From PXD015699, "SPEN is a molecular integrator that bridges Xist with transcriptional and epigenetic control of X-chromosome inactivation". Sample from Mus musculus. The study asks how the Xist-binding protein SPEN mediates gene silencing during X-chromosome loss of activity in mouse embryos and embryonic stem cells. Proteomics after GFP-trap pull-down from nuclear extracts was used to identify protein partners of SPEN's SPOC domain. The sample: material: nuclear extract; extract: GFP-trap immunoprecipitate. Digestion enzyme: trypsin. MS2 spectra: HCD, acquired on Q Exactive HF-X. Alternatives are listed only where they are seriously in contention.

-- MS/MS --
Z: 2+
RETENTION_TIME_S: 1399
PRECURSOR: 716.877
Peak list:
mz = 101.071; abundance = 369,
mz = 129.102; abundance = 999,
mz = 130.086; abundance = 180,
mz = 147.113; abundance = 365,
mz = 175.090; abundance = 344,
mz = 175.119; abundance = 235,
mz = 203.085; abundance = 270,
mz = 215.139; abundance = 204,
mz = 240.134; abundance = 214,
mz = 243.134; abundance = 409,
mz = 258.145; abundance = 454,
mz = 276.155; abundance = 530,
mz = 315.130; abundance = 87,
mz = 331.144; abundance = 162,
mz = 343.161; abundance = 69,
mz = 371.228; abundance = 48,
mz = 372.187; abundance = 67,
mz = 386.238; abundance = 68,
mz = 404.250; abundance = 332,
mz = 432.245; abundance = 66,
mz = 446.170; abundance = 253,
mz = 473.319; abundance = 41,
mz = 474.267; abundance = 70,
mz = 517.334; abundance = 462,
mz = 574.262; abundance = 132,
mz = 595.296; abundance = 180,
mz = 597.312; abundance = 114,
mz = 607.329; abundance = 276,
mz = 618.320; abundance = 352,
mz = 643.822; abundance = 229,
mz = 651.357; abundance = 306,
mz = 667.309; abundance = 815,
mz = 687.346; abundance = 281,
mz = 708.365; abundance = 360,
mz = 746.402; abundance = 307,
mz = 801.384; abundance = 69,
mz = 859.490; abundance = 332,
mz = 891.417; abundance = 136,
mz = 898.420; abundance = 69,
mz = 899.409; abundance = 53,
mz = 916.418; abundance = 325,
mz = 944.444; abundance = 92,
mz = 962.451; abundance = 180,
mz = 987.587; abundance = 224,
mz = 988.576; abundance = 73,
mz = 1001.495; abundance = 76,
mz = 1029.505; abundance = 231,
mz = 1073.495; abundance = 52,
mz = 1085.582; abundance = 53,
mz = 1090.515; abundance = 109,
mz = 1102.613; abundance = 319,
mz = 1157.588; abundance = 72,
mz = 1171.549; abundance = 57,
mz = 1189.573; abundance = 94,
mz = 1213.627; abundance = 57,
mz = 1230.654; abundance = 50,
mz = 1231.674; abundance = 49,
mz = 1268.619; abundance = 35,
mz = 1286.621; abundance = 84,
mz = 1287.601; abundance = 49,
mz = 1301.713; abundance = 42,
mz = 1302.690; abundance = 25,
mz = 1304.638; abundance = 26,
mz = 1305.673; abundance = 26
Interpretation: MAQDKINDIKEK - 0.99
Modified residues: none | Matched intensity: 69% | Bond coverage: 11 of 11 | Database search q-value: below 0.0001 | Protein: DNA repair protein RAD50 (Rad50, P70388) | Protein positions: 939-950
What each peak is: [(101.071, "immonium Q"), (129.102, "y1-H2O"), (130.086, "y1-NH3"), (147.113, "y1"), (175.090, "a2"), (203.085, "b2"), (258.145, "y2-H2O"), (276.155, "y2"), (315.130, "AQD internal"), (331.144, "b3"), (343.161, "IND internal"), (371.228, "IKE internal"), (372.187, "QDK internal"), (386.238, "y3-H2O"), (404.250, "y3"), (446.170, "b4"), (517.334, "y4"), (574.262, "b5"), (607.329, "y10-NH3++"), (643.822, "b11++"), (651.357, "y11++"), (687.346, "b6"), (708.365, "prec-NH3++"), (746.402, "y6"), (801.384, "b7"), (859.490, "y7"), (898.420, "b8-H2O"), (916.418, "b8"), (987.587, "y8"), (1029.505, "b9"), (1085.582, "y9-NH3"), (1102.613, "y9"), (1157.588, "b10"), (1213.627, "y10-NH3"), (1230.654, "y10"), (1268.619, "b11-H2O"), (1301.713, "y11")]
Probable co-eluting peptide: LEVQATDREENK [z=2] - b2 243.134, y7 891.417, y8 962.451, y9 1090.515, y10 1189.573